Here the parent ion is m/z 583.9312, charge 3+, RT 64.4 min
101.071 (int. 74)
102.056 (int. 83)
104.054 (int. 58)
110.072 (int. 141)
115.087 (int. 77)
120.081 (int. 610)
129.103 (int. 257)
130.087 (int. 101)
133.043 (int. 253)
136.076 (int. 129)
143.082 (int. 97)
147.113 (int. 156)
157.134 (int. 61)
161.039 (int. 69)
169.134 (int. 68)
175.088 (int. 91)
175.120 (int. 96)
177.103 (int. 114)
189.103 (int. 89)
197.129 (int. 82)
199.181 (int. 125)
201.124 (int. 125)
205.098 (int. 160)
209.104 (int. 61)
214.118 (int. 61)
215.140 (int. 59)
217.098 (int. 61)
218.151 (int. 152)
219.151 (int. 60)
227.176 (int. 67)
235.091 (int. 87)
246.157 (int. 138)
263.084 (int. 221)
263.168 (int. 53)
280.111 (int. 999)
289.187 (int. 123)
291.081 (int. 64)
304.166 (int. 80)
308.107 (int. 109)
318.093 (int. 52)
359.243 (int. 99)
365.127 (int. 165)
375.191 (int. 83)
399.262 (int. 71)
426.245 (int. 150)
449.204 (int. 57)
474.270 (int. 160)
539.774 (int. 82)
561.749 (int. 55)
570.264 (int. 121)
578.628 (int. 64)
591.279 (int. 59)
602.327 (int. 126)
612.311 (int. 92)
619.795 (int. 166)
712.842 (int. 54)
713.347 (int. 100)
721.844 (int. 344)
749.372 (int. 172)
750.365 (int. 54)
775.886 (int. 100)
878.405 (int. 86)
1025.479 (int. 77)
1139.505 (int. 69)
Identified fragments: 147.113 -> y_1; 218.151 -> y_2; 289.187 -> y_3; 426.245 -> y_4; 612.311 -> y_6; 749.372 -> y_7; 375.191 -> y_7(2+); 878.405 -> y_8; 1025.479 -> y_9; 1139.505 -> y_10; 570.264 -> y_10(2+); 619.795 -> y_11(2+); 721.844 -> y_13(2+); 308.107 -> b_2; 365.127 -> b_3; 129.103 -> y_1-H2O; 130.087 -> y_1-NH3; 201.124 -> y_2-NH3; 561.749 -> y_10-NH3(2+); 712.842 -> y_13-H2O(2+); 133.043 -> a_1; 280.111 -> a_2; 115.087 -> int. AA-CO; 143.082 -> int. AA; 177.103 -> int. FG-CO; 205.098 -> int. FG; 209.104 -> int. HA; 214.118 -> int. VN; 304.166 -> int. GFV; 102.056 -> immonium E; 110.072 -> immonium H; 120.081 -> immonium F
Peptide: C[+57.0215]FGFVNFEHADHAAK
Probability correct: 99%
Modified residues: carbamidomethylation on C1; Calculated mass: 1748.7729 Da; Mass error: -0.7 ppm; Matched intensity: 66%; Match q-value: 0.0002; Observed mass: 1748.772 Da; Order taken from the database: C1-F2, A10-D11

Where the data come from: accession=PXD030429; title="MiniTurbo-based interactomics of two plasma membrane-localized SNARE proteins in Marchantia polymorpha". The sample analysed here came from Marchantia polymorpha. The enzyme used for digestion was trypsin. Acquisition details: instrument Q Exactive, fragmentation HCD.